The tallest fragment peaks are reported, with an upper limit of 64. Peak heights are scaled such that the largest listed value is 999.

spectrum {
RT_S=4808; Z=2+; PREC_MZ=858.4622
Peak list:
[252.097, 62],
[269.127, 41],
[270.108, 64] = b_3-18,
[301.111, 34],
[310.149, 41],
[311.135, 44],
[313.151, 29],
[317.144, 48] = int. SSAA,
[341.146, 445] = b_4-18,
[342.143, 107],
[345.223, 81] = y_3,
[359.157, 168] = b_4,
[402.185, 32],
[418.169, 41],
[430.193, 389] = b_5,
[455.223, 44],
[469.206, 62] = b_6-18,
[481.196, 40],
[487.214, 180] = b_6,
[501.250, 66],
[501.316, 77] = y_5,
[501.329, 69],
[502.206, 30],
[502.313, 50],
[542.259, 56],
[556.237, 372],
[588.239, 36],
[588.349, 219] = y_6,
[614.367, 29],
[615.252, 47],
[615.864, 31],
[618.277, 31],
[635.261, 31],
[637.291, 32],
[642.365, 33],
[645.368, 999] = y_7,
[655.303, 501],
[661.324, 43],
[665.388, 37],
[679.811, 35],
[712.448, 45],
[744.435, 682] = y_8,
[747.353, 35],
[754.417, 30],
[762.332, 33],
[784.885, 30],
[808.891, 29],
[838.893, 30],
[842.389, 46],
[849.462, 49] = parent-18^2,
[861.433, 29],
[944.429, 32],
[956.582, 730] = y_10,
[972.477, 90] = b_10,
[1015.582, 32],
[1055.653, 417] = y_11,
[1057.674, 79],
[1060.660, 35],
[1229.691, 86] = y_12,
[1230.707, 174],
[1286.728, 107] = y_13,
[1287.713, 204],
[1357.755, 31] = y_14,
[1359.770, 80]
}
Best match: (+42.01)-ASSAAGC(+71.04)VVIVGSGVIGR
Reliability: firm
Other candidates: nothing close
Formula: C72H126N22O24S
Precursor error: +3.6 ppm
Share of listed intensity explained: 62%
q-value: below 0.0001
Source protein: Lambda-crystallin homolog (CRYL1, Q9Y2S2)
Protein positions: 2-19
Organism: Homo sapiens
Observed mass: 1714.910 Da

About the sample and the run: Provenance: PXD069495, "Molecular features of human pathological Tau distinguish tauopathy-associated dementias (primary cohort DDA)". Sample organism: Homo sapiens. Conditions of this sample: material: cerebral cortex; clinical group: chronic traumatic encephalopathy; extract: sarkosyl-insoluble fraction. The proteins were cleaved with trypsin. Measured on timsTOF Pro.